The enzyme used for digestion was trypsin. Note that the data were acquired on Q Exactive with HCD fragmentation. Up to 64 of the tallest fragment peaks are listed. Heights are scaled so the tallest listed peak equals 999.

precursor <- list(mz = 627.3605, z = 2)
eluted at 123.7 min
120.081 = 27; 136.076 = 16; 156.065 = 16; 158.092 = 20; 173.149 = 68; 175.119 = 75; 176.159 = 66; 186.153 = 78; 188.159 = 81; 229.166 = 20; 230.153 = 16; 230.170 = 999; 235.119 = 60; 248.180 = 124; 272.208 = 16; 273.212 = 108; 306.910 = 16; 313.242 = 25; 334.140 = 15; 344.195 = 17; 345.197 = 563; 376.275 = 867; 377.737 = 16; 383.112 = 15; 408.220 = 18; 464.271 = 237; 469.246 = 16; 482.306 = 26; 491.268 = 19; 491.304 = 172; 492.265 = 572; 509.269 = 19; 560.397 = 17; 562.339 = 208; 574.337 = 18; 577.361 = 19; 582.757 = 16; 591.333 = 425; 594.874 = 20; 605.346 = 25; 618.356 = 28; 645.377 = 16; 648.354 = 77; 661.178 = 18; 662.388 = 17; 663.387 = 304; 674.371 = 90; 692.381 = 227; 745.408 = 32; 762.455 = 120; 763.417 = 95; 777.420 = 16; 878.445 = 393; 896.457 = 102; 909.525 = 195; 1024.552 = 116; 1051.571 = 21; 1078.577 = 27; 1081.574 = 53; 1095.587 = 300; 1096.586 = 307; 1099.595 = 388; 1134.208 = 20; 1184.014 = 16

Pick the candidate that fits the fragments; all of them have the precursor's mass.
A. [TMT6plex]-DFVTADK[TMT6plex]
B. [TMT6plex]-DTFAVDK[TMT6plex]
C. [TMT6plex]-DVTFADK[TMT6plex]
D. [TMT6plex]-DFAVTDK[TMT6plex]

Option A: [TMT6plex]-DFVTADK[TMT6plex].

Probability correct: 99%
Ions assigned:
imm. F	120.081
intact tag	230.170
b(1)	345.197
y(1)	376.275
a(2)	464.271
y(2)	491.304
b(2)	492.265
y(3)	562.339
b(3)	591.333
precursor-H2O++	618.356
y(4)-H2O	645.377
y(4)	663.387
b(4)-H2O	674.371
b(4)	692.381
b(5)-H2O	745.408
y(5)	762.455
b(5)	763.417
b(6)	878.445
y(6)	909.525